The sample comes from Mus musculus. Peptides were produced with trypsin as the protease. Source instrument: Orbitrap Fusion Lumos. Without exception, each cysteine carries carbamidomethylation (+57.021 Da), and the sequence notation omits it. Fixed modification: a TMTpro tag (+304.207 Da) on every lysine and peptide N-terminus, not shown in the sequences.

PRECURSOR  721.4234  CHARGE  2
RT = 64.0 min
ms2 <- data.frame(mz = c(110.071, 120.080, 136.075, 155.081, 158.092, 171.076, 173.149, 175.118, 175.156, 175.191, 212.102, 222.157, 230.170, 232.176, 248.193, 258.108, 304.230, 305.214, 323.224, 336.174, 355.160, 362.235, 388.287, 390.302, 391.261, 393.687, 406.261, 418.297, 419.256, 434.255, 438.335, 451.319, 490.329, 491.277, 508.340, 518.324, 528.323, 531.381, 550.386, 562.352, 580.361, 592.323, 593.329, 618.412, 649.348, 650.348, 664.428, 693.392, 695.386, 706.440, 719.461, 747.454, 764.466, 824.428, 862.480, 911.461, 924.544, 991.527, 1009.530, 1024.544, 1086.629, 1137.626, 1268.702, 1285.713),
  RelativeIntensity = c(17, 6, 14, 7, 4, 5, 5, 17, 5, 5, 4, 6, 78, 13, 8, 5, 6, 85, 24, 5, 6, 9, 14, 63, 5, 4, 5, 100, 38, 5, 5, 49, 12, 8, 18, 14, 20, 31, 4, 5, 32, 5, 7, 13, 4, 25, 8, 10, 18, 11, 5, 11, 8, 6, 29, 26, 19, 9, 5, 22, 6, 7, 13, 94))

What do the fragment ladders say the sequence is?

Converting the precursor at m/z 721.4234 (2+) to neutral mass gives 1440.832 Da.

The y series is read from the C-terminus and starts from water plus a proton (19.018):
y1 451.319: +432.301 = K(+304.21)
y2 580.361: +129.042 = E
y3 695.386: +115.025 = D
y4 824.428: +129.042 = E
y5 911.461: +87.033 = S
y6 1024.544: +113.083 = L/I
The gap from the last y ion to the whole peptide (MH+) is 417.30, which corresponds to L/I with the terminal +304.21

b ladder, starting at 1.007 for a proton, read from the N-terminus:
b1 418.297: +417.290 = L/I with the terminal +304.21
b2 531.381: +113.084 = L/I
b3 618.412: +87.031 = S
b4 747.454: +129.042 = E
b5 862.480: +115.026 = D
b6 991.527: +129.047 = E
End of the b ladder to MH+ - H2O: 432.30 = K(+304.21)

The sequence assigned to this spectrum is IISEDEK, and its computed mass is 1440.832 Da. The mass differences alone cannot distinguish L from I.

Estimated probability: 99%
Explained peaks: 451.319 [y1]; 580.361 [y2]; 695.386 [y3]; 824.428 [y4]; 911.461 [y5]; 1024.544 [y6]; 418.297 [b1]; 531.381 [b2]; 618.412 [b3]; 747.454 [b4]; 862.480 [b5]; 991.527 [b6]; 562.352 [y2-H2O]; 390.302 [a1]; 719.461 [a4]; 305.214 [intact tag]